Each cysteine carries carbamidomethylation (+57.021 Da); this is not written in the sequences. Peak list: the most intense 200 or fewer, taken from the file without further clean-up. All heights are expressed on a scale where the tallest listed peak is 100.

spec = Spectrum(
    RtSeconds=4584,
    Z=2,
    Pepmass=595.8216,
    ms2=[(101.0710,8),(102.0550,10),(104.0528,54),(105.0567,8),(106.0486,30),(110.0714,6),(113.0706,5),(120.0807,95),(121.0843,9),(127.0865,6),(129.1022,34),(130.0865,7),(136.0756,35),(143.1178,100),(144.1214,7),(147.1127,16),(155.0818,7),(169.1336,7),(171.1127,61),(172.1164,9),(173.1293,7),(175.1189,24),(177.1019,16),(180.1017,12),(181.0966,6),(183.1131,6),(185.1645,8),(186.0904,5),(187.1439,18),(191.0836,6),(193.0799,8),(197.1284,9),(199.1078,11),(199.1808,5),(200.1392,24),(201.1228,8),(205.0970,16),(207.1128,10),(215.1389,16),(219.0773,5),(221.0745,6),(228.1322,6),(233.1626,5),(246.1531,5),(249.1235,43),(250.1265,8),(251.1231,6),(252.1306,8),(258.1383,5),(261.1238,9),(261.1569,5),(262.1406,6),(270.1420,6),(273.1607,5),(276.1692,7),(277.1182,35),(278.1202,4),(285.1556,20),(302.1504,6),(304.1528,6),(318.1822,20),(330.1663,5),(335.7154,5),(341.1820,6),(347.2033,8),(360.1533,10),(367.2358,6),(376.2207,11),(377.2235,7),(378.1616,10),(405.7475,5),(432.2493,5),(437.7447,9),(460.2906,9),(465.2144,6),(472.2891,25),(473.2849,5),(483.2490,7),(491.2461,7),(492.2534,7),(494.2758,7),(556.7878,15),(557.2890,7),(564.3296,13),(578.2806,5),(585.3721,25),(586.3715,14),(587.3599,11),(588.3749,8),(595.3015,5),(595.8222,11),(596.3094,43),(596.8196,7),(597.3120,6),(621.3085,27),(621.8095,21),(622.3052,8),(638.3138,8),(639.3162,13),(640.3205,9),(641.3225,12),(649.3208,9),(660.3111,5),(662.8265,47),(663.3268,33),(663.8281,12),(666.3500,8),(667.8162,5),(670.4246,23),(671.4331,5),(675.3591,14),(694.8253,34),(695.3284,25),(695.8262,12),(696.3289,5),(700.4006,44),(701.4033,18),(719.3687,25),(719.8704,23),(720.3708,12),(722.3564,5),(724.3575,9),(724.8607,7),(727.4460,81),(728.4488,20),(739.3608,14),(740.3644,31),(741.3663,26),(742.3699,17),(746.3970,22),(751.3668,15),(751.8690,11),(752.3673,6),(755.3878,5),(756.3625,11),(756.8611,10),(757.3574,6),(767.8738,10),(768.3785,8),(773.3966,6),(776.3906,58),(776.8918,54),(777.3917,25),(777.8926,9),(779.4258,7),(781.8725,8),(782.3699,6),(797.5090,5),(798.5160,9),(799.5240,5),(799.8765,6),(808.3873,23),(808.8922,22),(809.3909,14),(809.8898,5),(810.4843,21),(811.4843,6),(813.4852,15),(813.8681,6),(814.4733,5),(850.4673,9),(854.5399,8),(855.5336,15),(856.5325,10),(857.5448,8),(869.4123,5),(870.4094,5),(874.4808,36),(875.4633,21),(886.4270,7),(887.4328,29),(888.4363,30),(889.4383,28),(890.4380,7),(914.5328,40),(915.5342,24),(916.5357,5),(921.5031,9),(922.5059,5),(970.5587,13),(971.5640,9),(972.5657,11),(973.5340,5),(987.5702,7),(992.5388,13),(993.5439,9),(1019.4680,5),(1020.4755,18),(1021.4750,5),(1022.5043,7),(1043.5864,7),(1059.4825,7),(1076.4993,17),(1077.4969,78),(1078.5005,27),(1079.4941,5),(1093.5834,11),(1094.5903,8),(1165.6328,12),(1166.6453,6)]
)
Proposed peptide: FETIDLPVTR - very likely, 90%
Mods: none
Formula: C54H87N13O17
Calculated mass: 1189.6343 Da
Precursor error: -4.7 ppm
Share of listed intensity explained: 18%
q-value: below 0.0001
Measured neutral mass: 1189.629 Da
Fragment annotation: y1 = 175.12, y2 = 276.17, y4 = 472.29, y5 = 585.37, y6 = 700.40, y7 = 813.49, y8 = 914.53, y9 = 1043.59, b2 = 277.12, b3 = 378.16, b4 = 491.25, b6 = 719.37, b3-18 = 360.15, a2 = 249.12, p^2+ = 595.82, TID internal = 330.17, Imm-E = 102.06, Imm-F = 120.08, Imm-F isotope = 121.08, a2 isotope = 250.13, b2 isotope = 278.12, y5 isotope = 586.37, y6 isotope = 701.40, b6 isotope = 720.37, y8 isotope = 915.53, y8 2nd isotope = 916.54
Likely interfering peptide: IGMFTFDTQK (2+), giving y1 = 147.11, b2 = 171.11, y3 = 376.22, y5 = 638.31, y6 = 739.36, y7 = 886.43

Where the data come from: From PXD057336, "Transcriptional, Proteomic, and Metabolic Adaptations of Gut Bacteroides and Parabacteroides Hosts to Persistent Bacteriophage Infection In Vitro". Enzymatic digestion was performed using trypsin. Acquisition: HCD on Orbitrap Exploris 480.